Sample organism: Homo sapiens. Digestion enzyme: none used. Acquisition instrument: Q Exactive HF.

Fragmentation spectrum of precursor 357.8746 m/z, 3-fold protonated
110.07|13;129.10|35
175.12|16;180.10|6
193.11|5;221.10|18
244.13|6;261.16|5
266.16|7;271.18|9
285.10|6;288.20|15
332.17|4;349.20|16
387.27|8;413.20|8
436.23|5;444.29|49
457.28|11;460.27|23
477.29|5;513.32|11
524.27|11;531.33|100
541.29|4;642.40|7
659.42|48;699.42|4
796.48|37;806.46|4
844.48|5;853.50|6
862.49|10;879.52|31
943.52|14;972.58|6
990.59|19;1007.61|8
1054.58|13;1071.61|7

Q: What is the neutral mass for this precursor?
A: Subtract 1.00728 from the m/z and multiply the result by 3: 1070.602 Da.

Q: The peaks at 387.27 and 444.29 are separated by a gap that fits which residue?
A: Here the gap is 57.02, a match for glycine (G) with its residue mass of 57.02.

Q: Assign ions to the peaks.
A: y1 at 175.12, y2 at 288.20, y3 at 387.27, y4 at 444.29, y5 at 531.33, y6 at 659.42, y7 at 796.48, y8 at 943.52, b3 at 413.20, b4 at 541.29, y2-NH3 at 271.18, y5-H2O at 513.32, y6-NH3 at 642.40, y8-CH4SO at 879.52, b3-CH4SO at 349.20, b4-CH4SO at 477.29, b4-NH3 at 524.27, prec at 1071.61, internal SGV at 244.13, internal HK at 266.16, internal M(ox)H at 285.10, immonium H at 110.07

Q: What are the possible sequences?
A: KM(ox)HKSGVLR
ID confidence: 99%

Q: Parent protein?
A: Sterol regulatory element-binding protein 2 (SREBF2, Q12772), residues 363 to 371.